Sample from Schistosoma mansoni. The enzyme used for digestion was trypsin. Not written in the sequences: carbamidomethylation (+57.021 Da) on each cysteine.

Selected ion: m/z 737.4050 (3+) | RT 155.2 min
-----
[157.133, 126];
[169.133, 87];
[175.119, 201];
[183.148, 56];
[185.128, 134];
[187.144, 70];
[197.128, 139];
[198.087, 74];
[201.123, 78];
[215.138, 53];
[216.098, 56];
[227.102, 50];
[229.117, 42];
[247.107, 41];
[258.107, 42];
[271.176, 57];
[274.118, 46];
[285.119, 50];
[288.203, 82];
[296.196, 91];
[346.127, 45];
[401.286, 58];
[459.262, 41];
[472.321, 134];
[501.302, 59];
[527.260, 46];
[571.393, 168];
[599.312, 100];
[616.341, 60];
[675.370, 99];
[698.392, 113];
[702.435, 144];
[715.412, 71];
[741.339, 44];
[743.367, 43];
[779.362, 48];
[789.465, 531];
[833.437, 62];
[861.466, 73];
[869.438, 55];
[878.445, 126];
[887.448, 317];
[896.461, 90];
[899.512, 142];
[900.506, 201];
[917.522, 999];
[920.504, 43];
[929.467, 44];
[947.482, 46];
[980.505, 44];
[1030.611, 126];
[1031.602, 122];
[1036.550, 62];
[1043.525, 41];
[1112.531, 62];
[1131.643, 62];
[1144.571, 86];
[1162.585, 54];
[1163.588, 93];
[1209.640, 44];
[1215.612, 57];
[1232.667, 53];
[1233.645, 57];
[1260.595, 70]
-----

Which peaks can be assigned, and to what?
175.119 -> y1 +R; 288.203 -> y2 +L; 401.286 -> y3 +I; 472.321 -> y4 +A; 571.393 -> y5 +V; 702.435 -> y6 +M; 789.465 -> y7 +S; 917.522 -> y8 +Q; 459.262 -> y8++; 1030.611 -> y9 +I; 1131.643 -> y10 +T; 616.341 -> b5; 715.412 -> b6 +V; 271.176 -> y2-NH3; 899.512 -> y8-H2O; 900.506 -> y8-NH3; 274.118 -> b2-H2O; 599.312 -> b5-NH3; 698.392 -> b6-NH3; 1162.585 -> b10-H2O; 896.461 -> b16-H2O++; 157.133 -> int. AI-CO; 169.133 -> int. PV-CO; 185.128 -> int. AI; 187.144 -> int. TI-CO; 197.128 -> int. PV; 198.087 -> int. NT-H2O; 215.138 -> int. TI; 216.098 -> int. NT; 296.196 -> int. PVV

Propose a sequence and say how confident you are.
QYKPVVYSNTIQSMVAILR, very high, 99%

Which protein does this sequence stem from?
Putative trimeric G-protein alpha o subunit (A0A3Q0KCR4), residues 68 to 86 (not unique: other genes encoding it, 1).

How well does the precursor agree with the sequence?
From the calculated m/z, 737.4049, an error of +0.1 ppm follows.

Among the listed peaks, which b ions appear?
b5 and b6.

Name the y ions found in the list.
y1, y2, y3, y4, y5, y6, y7, y8, y9 and y10.